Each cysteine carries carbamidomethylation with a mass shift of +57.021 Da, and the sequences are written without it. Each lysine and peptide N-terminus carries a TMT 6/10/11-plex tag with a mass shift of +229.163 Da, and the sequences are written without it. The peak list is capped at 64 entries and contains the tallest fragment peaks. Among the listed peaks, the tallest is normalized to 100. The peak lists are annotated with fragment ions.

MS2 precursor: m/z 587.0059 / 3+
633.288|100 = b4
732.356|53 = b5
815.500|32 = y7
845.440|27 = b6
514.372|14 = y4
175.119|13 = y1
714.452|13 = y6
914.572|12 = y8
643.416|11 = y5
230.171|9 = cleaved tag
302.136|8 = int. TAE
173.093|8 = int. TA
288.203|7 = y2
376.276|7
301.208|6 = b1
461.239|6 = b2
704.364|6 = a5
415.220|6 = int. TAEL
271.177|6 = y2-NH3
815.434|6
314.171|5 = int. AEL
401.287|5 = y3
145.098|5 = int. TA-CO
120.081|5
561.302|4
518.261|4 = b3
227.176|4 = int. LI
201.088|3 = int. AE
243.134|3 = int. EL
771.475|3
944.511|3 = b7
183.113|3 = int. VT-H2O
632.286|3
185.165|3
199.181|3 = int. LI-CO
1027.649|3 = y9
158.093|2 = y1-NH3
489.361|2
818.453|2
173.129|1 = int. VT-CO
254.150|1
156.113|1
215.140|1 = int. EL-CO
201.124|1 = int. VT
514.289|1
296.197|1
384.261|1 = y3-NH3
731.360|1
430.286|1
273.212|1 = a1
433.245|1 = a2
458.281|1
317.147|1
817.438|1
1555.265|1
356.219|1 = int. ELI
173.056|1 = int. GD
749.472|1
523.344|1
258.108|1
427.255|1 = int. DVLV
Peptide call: ACGDVLVTAELILR
Confidence: 99%
Other candidates: none found
Monoisotopic mass: 1757.9912 Da | Intensity explained: 89% | Protein: Myoferlin (MYOF, Q9NZM1) | Position in protein: 1259-1272 | Protein's organism: Homo sapiens | Residues the ladder does not order: none

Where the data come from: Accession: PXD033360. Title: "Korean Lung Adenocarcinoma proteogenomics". Biological source: Homo sapiens. Proteins were subjected to digestion with trypsin. Data were collected with HCD fragmentation on Q Exactive.